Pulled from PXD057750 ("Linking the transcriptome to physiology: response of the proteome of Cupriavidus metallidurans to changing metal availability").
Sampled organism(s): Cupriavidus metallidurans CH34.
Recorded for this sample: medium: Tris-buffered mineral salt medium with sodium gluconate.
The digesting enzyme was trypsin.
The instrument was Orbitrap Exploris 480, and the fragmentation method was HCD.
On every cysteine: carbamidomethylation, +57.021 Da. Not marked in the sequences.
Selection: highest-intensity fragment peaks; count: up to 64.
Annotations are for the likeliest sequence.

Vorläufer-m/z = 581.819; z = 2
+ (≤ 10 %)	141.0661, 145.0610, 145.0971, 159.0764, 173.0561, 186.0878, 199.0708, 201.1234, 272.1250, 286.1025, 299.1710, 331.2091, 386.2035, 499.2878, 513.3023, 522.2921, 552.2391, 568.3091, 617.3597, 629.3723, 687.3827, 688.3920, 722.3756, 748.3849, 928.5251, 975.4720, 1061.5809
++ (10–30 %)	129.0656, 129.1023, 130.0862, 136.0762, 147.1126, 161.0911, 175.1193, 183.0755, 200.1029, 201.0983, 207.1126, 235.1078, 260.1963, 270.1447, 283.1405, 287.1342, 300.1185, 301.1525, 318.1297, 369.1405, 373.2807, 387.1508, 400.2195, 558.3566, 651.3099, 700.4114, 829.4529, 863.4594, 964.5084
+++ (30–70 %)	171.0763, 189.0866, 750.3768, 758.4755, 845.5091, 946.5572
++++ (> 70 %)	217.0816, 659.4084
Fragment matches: y1+ +K = 147.1126; y2+ +L = 260.1963; y3+ +I = 373.2807; y5+ +GQ = 558.3566; y6+ +T = 659.4084; y7+ +V = 758.4755; y8+ +S = 845.5091; y9+ +T = 946.5572; y10+ +D = 1061.5809; b2+ +TD = 217.0816; b3+ +T = 318.1297; y1-H2O+ = 129.1023; y1-NH3+ = 130.0862; y10-H2O++ = 522.2921; b2-H2O+ = 199.0708; b3-H2O+ = 300.1185; b4-H2O+ = 387.1508; a2+ = 189.0866; int(TG-H2O) = 141.0661; int(TG) = 159.0764; int(GQ) = 186.0878; int(VT) = 201.1234; int(TGQ) = 287.1342; int(GQI) = 299.1710; int(VTGQ) = 386.2035; int(TGQI) = 400.2195
Likeliest peptide: TDTSVTGQILK
Match probability: 99%
Alternatives: none
Modifications: none
Formula: C49H87N13O19
Explained intensity: 56%
Bond coverage: 9 of 10
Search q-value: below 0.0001
Protein: ABC-type transporter, periplasmic component: HAAT family (Rmet_2820, Q1LJI3)